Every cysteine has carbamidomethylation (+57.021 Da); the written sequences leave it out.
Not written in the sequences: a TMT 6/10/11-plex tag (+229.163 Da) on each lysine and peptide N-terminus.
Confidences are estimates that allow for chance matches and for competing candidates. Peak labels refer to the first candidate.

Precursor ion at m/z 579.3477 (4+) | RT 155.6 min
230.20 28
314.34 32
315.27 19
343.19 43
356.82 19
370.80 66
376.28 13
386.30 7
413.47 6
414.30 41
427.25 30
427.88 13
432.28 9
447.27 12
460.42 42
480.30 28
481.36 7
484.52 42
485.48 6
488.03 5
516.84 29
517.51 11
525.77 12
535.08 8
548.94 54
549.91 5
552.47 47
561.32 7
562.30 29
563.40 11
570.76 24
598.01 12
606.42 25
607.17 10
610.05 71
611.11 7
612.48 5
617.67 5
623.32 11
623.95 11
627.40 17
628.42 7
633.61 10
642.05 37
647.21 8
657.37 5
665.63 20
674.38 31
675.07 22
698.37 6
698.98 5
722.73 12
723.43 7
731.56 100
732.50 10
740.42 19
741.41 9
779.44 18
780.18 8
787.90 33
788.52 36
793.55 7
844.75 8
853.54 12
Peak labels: {"y9^2": 731.56, "y7^2": 610.05, "b4^2": 370.80, "b7^2": 548.94, "y6^2": 552.47, "b1": 343.19, "b6^2": 484.52, "y4^2": 460.42, "b9^2": 642.05, "y10^2": 787.90, "b3^2": 314.34, "y8^2": 674.38, "b5^2": 427.25, "y3": 562.30, "y5^2": 516.84, "b2": 480.30, "b8^2": 606.42, "b4": 740.42, "b3": 627.40, "y1": 376.28, "y10^3": 525.77, "b5": 853.54, "y2": 447.27, "y3+i": 563.40, "b4+i": 741.41, "y11^2": 844.75, "b3+i": 628.42, "b2+i": 481.36, "b10^2": 698.37, "y9^3": 488.03, "y12^3": 612.48}
Putative IDs:
#1 IHFLLNEDALKDAK (high)
PTMs: only the fixed ones | Calculated monoisotopic mass: 2313.3665 Da | Precursor error: -2.1 ppm | Intensity explained: 67% | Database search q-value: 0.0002 | Observed mass: 2313.362 Da | Order taken from the database: none

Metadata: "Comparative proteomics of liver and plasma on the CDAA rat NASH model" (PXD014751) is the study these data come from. The biological material was derived from Rattus norvegicus. Experimental condition: strain: Han Wistar (RjHan:WI); time: 12 weeks on diet; diet: CDAA and CSAA animals mixed in one TMT plex. Enzymatic digestion was performed using trypsin. Instrument = Orbitrap Fusion Lumos; fragmentation = CID. The fragment scans are low resolution (about ±0.5 m/z).